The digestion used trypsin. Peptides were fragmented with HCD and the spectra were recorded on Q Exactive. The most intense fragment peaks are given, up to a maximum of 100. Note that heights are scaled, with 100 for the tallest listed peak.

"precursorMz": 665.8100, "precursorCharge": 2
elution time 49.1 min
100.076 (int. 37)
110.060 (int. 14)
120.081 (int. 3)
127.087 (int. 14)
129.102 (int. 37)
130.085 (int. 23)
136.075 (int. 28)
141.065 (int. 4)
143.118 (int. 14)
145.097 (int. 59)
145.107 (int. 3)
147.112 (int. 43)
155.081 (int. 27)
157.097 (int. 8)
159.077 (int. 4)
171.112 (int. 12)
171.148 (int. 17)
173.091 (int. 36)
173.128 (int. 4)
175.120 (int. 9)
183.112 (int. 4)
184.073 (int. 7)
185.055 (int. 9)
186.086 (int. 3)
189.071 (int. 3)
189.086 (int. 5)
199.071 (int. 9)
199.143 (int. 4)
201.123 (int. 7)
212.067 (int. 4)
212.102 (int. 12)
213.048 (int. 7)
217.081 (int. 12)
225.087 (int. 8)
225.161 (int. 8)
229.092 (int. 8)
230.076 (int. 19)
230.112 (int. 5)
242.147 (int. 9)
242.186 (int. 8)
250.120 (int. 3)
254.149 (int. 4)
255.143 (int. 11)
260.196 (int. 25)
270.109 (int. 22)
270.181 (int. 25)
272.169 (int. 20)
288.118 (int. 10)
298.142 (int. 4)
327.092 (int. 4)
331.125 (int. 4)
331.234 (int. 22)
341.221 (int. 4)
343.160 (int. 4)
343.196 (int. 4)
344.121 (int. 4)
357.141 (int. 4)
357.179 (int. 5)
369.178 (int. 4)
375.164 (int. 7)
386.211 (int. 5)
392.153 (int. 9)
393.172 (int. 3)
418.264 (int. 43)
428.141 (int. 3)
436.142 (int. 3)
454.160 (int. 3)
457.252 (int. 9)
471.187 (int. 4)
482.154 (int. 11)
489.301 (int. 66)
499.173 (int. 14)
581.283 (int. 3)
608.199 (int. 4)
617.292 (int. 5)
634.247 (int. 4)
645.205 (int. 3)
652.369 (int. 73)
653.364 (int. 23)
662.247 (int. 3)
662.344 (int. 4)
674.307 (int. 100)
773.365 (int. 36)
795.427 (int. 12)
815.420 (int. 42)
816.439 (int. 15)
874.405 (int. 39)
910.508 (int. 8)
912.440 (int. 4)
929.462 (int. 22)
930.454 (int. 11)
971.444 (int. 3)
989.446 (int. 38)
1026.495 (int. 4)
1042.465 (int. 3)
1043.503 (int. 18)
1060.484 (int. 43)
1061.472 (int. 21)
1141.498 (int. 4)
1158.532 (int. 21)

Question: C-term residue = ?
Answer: Lysine (K)

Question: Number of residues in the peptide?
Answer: Residue count: 12.

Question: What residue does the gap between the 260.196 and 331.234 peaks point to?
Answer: That is a gap of 71.038, so it matches alanine (A) (residue mass 71.037).

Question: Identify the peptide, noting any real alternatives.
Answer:
- ATDNNYYASALK (probable, 90%)

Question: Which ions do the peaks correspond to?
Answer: y6 = 652.369; y5 = 489.301; a2 = 145.097; y1 = 147.112; y4 = 418.264; y7 = 815.420; y1-H2O = 129.102; b2 = 173.091; imm(Y) = 136.075; b2-H2O = 155.081; y2 = 260.196; y1-NH3 = 130.085; y3 = 331.234; b3-H2O = 270.109; y8 = 929.462; y10 = 1158.532; internal DN = 230.076; y9 = 1043.503; b5-NH3 = 499.173; internal TD = 217.081; internal ASA-H2O = 212.102; b3 = 288.118; internal NNY = 392.153; internal TD-H2O = 199.071; y2-H2O = 242.186; internal NN = 229.092; internal ASA = 230.112; internal TD-CO = 189.086; internal ASAL = 343.196; y10-NH3 = 1141.498; internal DNN = 344.121; internal AS = 159.077; y8-NH3 = 912.440; internal AS-H2O = 141.065; internal TDN = 331.125; y9-NH3 = 1026.495; b6-NH3 = 662.247

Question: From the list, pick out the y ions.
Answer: y1, y2, y3, y4, y5, y6, y7, y8, y9 and y10.